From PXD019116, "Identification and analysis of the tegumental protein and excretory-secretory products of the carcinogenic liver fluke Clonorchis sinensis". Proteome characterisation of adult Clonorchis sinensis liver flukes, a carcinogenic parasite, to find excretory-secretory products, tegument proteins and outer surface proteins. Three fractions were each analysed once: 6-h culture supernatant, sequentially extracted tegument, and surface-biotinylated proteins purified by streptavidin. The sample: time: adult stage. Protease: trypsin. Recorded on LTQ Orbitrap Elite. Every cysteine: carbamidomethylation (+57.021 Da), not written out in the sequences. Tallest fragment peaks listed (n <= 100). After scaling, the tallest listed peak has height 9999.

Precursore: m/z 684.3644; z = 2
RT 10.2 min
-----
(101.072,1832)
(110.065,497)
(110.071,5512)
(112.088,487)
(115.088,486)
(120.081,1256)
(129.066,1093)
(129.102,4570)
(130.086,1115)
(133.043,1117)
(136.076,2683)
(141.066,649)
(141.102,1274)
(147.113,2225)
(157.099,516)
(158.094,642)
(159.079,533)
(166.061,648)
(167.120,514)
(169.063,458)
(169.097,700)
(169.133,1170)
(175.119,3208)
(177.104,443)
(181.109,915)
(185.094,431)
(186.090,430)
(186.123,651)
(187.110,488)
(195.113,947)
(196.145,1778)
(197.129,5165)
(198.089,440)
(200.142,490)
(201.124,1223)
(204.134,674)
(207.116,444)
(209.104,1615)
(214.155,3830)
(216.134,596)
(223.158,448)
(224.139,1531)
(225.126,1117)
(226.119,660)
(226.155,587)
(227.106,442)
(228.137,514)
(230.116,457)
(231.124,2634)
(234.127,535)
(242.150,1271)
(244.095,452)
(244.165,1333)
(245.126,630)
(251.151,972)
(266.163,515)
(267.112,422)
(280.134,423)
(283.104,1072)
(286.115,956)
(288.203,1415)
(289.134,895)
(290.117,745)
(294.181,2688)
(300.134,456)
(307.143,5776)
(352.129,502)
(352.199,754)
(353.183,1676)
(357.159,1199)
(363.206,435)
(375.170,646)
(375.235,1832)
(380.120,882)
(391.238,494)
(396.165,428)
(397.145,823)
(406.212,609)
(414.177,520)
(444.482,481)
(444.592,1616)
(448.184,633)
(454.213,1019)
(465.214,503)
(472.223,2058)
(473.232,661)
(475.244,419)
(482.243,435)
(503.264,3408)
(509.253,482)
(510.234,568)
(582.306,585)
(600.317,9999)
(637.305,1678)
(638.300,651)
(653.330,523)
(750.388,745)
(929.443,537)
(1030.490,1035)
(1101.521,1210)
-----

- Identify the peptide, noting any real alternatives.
  QLQGNNIPPVCK [firm, 99%]

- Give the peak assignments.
  m/z 147.113: y1
m/z 307.143: y2
m/z 406.212: y3
m/z 503.264: y4
m/z 600.317: y5
m/z 242.150: b2
m/z 129.102: y1-H2O
m/z 130.086: y1-NH3
m/z 289.134: y2-H2O
m/z 290.117: y2-NH3
m/z 224.139: b2-H2O
m/z 225.126: b2-NH3
m/z 352.199: b3-H2O
m/z 353.183: b3-NH3
m/z 637.305: b6-H2O
m/z 750.388: b7-H2O
m/z 101.072: a1
m/z 214.155: a2
m/z 286.115: GNN internal
m/z 294.181: PPV internal
m/z 357.159: PVC internal
m/z 414.177: QGNN internal
m/z 454.213: PPVC internal
m/z 133.043: imm C(cam)

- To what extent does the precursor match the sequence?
  Taking 684.3586 as the calculated m/z, the error equals +8.4 ppm.

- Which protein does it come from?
  Myoferlin (CSKR_201251, A0A8T1MNR8, Clonorchis sinensis), residues 214 to 225.